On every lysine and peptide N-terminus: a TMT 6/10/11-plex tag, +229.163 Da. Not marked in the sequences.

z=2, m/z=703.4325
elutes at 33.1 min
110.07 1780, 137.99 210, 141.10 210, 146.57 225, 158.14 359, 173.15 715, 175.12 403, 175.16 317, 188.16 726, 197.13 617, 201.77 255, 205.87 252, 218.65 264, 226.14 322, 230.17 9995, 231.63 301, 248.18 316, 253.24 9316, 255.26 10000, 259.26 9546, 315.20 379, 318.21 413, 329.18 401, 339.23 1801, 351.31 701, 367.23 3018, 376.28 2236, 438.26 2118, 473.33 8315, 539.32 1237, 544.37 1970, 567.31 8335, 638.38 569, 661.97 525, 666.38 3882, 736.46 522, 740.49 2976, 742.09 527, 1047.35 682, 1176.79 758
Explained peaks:
ion	m/z
y1 +K	376.28
y2 +P	473.33
y3 +A	544.37
y5 +PV	740.49
b1 +H	367.23
b2 +A	438.26
b3 +E	567.31
b4 +V	666.38
a1	339.23
a3	539.32
a4	638.38
VP internal	197.13
H immonium	110.07
cleaved tag	230.17
ID: HAEVPVAPK - 0.99
Modifications: only the fixed ones; Explained intensity: 56%; Bonds covered: 7 of 8; Precursor neutral mass: 1404.850 Da; Residues the ladder does not order: P5-V6

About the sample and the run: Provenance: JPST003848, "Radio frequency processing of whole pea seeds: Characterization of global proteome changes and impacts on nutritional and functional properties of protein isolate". Origin (species): Lathyrus oleraceus subsp. oleraceus. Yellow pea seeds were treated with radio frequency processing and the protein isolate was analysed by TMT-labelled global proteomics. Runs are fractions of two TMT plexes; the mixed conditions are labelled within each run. The sample: material: seed protein isolate. The proteins underwent trypsin digestion. Instrument = Q Exactive.